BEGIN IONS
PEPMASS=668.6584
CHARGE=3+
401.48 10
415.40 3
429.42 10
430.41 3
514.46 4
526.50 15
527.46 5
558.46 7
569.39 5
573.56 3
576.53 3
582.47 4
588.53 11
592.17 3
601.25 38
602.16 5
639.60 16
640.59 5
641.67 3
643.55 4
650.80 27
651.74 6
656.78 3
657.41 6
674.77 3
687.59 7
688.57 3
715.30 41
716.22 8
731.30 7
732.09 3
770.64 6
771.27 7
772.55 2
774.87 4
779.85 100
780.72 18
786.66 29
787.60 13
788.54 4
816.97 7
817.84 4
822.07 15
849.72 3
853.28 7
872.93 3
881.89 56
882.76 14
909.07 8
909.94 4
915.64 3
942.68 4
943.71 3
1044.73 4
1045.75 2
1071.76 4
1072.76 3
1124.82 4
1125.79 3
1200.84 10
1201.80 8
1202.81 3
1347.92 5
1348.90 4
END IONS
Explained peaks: 526.50 y4; 639.60 y5 +I; 786.66 y6 +F; 915.64 y7 +E; 1044.73 y8 +E; 1200.84 y9 +R; 601.25 y9 2+; 650.80 y10 2+ +V; 715.30 y11 2+ +E; 779.85 y12 2+ +E; 853.28 y13 2+ +F; 881.89 y14 2+ +G; 576.53 b5; 429.42 b4-H2O; 558.46 b5-H2O; 687.59 b6-H2O; 942.68 b8-H2O; 1071.76 b9-H2O; 430.41 b4-H2O M+1; 527.46 y4 M+1; 640.59 y5 M+1; 688.57 b6-H2O M+1; 787.60 y6 M+1; 943.71 b8-H2O M+1; 1045.75 y8 M+1; 1072.76 b9-H2O M+1; 1201.80 y9 M+1
Peptide matches: {"ELGFEEVREEFISEYK": 0.99}
Monoisotopic mass: 2002.9524 Da
Precursor mass error: +0.5 ppm
Backbone bonds with an ion: 11 of 15
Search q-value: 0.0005
Species: Selaginella moellendorffii
Stretches of unproven order: E1-L2, S13-K16

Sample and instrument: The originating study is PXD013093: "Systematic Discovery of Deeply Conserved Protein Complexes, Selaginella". Origin (species): Selaginella moellendorffii. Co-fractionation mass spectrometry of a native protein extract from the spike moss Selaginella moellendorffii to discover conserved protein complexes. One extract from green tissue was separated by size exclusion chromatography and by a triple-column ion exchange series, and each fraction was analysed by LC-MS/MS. The sample: run type: fraction series; material: green tissue; extract: native protein extract, size exclusion chromatography; fraction: SEC fraction 23. Digestion enzyme: trypsin. Tandem mass spectra were obtained on Orbitrap Fusion Lumos. Fragment tolerance: 0.5 m/z.